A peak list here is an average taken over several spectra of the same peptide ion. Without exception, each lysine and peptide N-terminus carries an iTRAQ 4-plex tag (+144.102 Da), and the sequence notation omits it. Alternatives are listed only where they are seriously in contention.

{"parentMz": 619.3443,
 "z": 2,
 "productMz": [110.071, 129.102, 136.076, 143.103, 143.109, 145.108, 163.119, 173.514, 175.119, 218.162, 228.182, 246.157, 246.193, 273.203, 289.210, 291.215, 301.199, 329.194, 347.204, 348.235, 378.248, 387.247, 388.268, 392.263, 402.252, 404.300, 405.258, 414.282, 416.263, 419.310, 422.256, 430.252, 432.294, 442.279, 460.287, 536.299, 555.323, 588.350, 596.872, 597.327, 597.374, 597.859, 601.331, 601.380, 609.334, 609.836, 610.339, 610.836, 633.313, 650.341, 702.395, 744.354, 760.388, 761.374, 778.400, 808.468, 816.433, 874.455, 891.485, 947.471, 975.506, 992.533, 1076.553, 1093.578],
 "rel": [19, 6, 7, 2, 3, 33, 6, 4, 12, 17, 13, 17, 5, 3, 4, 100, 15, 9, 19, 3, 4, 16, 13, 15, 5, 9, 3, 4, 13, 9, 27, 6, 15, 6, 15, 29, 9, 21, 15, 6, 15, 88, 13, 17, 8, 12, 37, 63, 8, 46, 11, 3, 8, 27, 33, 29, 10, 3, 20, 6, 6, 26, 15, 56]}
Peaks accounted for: 291.215: y1, 610.836: precursor-NH3²⁺, 650.341: y4, 610.339: precursor-H2O²⁺, 145.108: intact tag, 778.400: y5, 536.299: y3, 422.256: y2, 761.374: y5-NH3, 992.533: y7, 588.350: b4, 891.485: y6, 347.204: b2, 246.157: b1, 218.162: a1, 460.287: b3, 432.294: a3, 702.395: b5, 816.433: b6, 329.194: b2-H2O, 633.313: y4-NH3, 947.471: b7, 975.506: y7-NH3, 442.279: b3-H2O, 874.455: y6-NH3, 273.203: y1-H2O
Proposed peptide: TTIQNNMK, firm, 99%
Modified residues: only the fixed ones
Share of listed intensity explained: 55%

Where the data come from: Species sampled: Plasmodium falciparum. Precursor fragmentation: HCD.